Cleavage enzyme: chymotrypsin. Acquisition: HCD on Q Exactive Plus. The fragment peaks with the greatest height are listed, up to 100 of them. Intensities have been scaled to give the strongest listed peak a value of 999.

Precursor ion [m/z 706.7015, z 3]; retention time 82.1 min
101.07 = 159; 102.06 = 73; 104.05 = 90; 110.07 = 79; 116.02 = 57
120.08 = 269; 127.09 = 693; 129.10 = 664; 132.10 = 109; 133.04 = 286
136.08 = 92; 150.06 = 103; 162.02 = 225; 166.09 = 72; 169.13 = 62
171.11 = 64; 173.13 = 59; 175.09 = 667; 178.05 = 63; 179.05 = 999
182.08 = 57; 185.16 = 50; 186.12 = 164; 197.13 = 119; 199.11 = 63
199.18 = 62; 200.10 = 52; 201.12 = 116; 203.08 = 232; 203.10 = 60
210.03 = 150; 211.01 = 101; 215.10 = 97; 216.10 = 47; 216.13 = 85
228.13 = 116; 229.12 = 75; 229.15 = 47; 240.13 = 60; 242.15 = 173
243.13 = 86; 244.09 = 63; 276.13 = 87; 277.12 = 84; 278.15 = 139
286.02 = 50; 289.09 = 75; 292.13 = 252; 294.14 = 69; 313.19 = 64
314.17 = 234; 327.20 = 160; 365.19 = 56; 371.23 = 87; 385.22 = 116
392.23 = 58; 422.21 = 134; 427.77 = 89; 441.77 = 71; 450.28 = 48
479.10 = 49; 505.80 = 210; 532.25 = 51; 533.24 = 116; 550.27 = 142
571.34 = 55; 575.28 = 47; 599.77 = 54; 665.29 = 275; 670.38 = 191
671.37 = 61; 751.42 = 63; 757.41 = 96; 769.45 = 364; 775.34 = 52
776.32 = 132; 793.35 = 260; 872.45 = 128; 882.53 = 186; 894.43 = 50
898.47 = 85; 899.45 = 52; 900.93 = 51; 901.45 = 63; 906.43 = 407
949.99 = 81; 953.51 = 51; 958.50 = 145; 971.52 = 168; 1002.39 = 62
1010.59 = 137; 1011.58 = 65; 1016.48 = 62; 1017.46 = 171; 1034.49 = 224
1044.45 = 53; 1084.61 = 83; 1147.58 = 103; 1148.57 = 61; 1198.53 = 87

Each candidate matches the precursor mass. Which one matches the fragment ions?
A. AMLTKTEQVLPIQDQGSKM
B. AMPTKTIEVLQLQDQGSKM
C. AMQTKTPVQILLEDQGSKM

B: AMPTKTIEVLQLQDQGSKM. Ion types: b and y; matched: 10 for A, 15 for B and 8 for C.

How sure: almost certain
Peak labels: 150.06 (y1); 278.15 (y2); 365.19 (y3); 422.21 (y4); 550.27 (y5); 665.29 (y6); 793.35 (y7); 906.43 (y8); 1034.49 (y9); 1147.58 (y10); 958.50 (y17++); 203.08 (b2); 872.45 (b8); 971.52 (b9); 1084.61 (b10); 532.25 (y5-H2O); 533.24 (y5-NH3); 775.34 (y7-H2O); 776.32 (y7-NH3); 1016.48 (y9-H2O); 1017.46 (y9-NH3); 949.99 (y17-NH3++); 953.51 (b9-H2O); 175.09 (a2); 327.20 (int PTK); 670.38 (int PTKTIE); 101.07 (imm(Q)); 102.06 (imm(E)); 104.05 (imm(M))